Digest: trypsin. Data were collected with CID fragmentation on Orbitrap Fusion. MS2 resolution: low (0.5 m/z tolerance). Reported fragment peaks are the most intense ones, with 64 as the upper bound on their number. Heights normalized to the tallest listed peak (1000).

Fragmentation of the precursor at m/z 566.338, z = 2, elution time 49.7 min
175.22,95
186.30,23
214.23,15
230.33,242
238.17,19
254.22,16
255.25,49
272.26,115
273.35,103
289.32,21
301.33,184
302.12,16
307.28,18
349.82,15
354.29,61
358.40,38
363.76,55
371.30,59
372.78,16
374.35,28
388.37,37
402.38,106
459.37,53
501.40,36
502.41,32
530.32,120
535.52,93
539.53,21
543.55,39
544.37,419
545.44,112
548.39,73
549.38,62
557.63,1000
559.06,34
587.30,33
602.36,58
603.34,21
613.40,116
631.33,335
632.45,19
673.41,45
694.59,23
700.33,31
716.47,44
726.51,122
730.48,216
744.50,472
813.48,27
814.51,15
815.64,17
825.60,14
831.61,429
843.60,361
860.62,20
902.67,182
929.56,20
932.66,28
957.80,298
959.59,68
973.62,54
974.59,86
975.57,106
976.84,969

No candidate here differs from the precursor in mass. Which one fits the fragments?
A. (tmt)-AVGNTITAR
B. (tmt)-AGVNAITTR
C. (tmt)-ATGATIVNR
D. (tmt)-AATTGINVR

Answer: C, (tmt)-ATGATIVNR. Matched b and y ions per candidate: 5 for A, 5 for B, 16 for C and 8 for D.

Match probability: 99%
Marked peaks: 175.22 [y1], 272.26 [y2-NH3], 289.32 [y2], 301.33 [b1], 371.30 [y3-NH3], 374.35 [a2], 388.37 [y3], 402.38 [b2], 459.37 [b3], 501.40 [y4], 530.32 [b4], 557.63 [prec-H2O^2+], 602.36 [y5], 603.34 [y5 isotope], 613.40 [b5-H2O], 631.33 [b5], 632.45 [b5 isotope], 673.41 [y6], 726.51 [b6-H2O], 730.48 [y7], 744.50 [b6], 813.48 [y8-H2O], 825.60 [b7-H2O], 831.61 [y8], 843.60 [b7]